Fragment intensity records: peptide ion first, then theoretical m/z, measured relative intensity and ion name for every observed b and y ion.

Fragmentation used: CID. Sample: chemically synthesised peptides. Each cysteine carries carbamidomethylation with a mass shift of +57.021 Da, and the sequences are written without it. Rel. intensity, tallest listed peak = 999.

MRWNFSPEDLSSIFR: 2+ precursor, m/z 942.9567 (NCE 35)
    288.149/20 = b2
    322.187/10 = y2
    474.228/10 = b3
    522.303/30 = y4
    582.251/10 = b9²⁺
    588.271/30 = b4
    609.336/40 = y5
    638.793/20 = b10²⁺
    682.309/40 = b11²⁺
    706.346/10 = y12²⁺
    722.420/999 = y6
    735.340/50 = b5
    799.386/20 = y13²⁺
    822.372/90 = b6
    837.446/170 = y7
    855.901/20 = b14²⁺
    877.436/40 = y14²⁺
    919.424/40 = b7
    966.489/10 = y8
    1048.467/150 = b8
    1063.542/280 = y9
    1150.574/190 = y10
    1163.494/969 = b9
    1276.578/40 = b10
    1297.642/100 = y11
    1363.610/20 = b11
    1411.685/70 = y12
    1450.642/30 = b12
    1563.726/40 = b13
    1597.765/140 = y13
    1710.794/50 = b14

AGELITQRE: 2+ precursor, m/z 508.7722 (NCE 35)
    148.060/30 = y1
    258.108/110 = b3
    304.162/150 = y2
    371.193/280 = b4
    432.220/200 = y3
    435.246/619 = b8²⁺
    444.743/90 = y7²⁺
    473.254/70 = y8²⁺
    484.277/450 = b5
    533.268/999 = y4
    585.324/110 = b6
    646.352/549 = y5
    713.383/60 = b7
    759.436/180 = y6
    869.484/220 = b8
    888.479/10 = y7

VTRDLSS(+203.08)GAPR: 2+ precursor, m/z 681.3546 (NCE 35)
    201.123/20 = b2
    272.172/120 = y2
    343.209/50 = y3
    357.224/140 = b3
    400.230/230 = y4
    472.251/739 = b4
    481.743/10 = b7²⁺
    581.297/310 = y9²⁺
    585.336/40 = b5
    594.299/10 = b10²⁺
    631.820/190 = y10²⁺
    672.367/999 = b6
    690.342/40 = y5
    777.374/90 = y6
    890.458/799 = y7
    962.479/40 = b7
    1005.485/420 = y8
    1019.500/80 = b8
    1090.537/180 = b9
    1161.586/20 = y9
    1187.590/120 = b10

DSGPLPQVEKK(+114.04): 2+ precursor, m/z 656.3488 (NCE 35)
    261.156/70 = y1
    357.140/30 = b4
    373.214/10 = y5²⁺
    389.251/110 = y2
    421.740/120 = y6²⁺
    470.225/220 = b5
    478.282/20 = y7²⁺
    518.293/130 = y3
    526.809/150 = y8²⁺
    555.319/260 = y9²⁺
    567.277/30 = b6
    598.835/390 = y10²⁺
    617.362/130 = y4
    695.336/50 = b7
    745.420/30 = y5
    794.404/70 = b8
    842.473/999 = y6
    923.447/70 = b9
    955.557/20 = y7
    1051.542/40 = b10
    1052.610/30 = y8

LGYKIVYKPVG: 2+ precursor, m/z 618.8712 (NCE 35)
    272.160/569 = y3
    288.181/20 = b5²⁺
    331.697/30 = y6²⁺
    334.176/110 = b3
    388.239/20 = y7²⁺
    400.255/200 = y4
    419.247/30 = b7²⁺
    452.287/110 = y8²⁺
    462.271/280 = b4
    483.295/30 = b8²⁺
    531.821/839 = b9²⁺
    533.818/210 = y9²⁺
    562.329/240 = y10²⁺
    563.319/410 = y5
    575.355/509 = b5
    581.355/999 = b10²⁺
    662.387/509 = y6
    674.424/619 = b6
    775.471/569 = y7
    837.487/699 = b7
    903.566/130 = y8
    965.582/739 = b8
    1062.635/50 = b9
    1066.630/20 = y9
    1123.651/10 = y10

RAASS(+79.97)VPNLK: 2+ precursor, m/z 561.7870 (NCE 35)
    228.146/60 = b2
    260.197/70 = y2
    277.110/20 = b5²⁺
    285.684/10 = y5²⁺
    299.183/30 = b3
    369.183/20 = y6²⁺
    374.240/60 = y3
    375.171/20 = b7²⁺
    386.215/40 = b4
    432.192/20 = b8²⁺
    448.218/40 = y8²⁺
    471.293/999 = y4
    483.736/50 = y9²⁺
    488.734/50 = b9²⁺
    553.213/480 = b5
    570.361/300 = y5
    652.281/90 = b6
    737.359/40 = y6
    749.334/10 = b7
    824.391/30 = y7
    863.377/100 = b8
    895.428/60 = y8
    966.466/20 = y9
    976.461/150 = b9

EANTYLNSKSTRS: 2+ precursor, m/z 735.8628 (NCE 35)
    262.151/14 = y2
    315.130/55 = b3
    363.199/139 = y3
    390.204/28 = y7²⁺
    416.178/55 = b4
    450.231/597 = y4
    511.251/69 = b9²⁺
    528.278/180 = y9²⁺
    578.326/305 = y5
    579.241/361 = b5
    605.291/69 = b11²⁺
    635.823/916 = y11²⁺
    665.358/430 = y6
    671.341/736 = y12²⁺
    683.341/458 = b12²⁺
    692.325/319 = b6
    779.401/819 = y7
    806.368/42 = b7
    892.485/999 = y8
    893.400/555 = b8
    1021.495/42 = b9
    1055.548/513 = y9
    1108.527/28 = b10
    1156.596/166 = y10
    1209.575/28 = b11
    1270.639/28 = y11

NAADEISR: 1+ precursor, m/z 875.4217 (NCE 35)
    372.151/20 = b4
    375.235/230 = y3
    501.194/100 = b5
    504.278/999 = y4
    614.278/70 = b6
    619.305/60 = y5
    690.342/80 = y6
    701.310/10 = b7
    761.379/110 = y7

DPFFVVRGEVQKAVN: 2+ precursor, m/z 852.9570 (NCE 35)
    360.155/40 = b3
    431.261/30 = y4
    507.224/50 = b4
    524.267/20 = b9²⁺
    559.320/20 = y5
    573.801/10 = b10²⁺
    606.292/70 = b5
    637.830/30 = b11²⁺
    658.388/20 = y6
    673.383/20 = y12²⁺
    701.878/70 = b12²⁺
    705.361/40 = b6
    737.396/440 = b13²⁺
    746.917/70 = y13²⁺
    787.431/999 = y7
    795.444/809 = y14²⁺
    844.452/170 = y8
    861.462/60 = b7
    918.483/10 = b8
    1000.553/30 = y9
    1047.526/130 = b9
    1099.622/30 = y10
    1146.594/180 = b10
    1198.690/30 = y11
    1274.653/210 = b11
    1345.759/10 = y12
    1402.748/30 = b12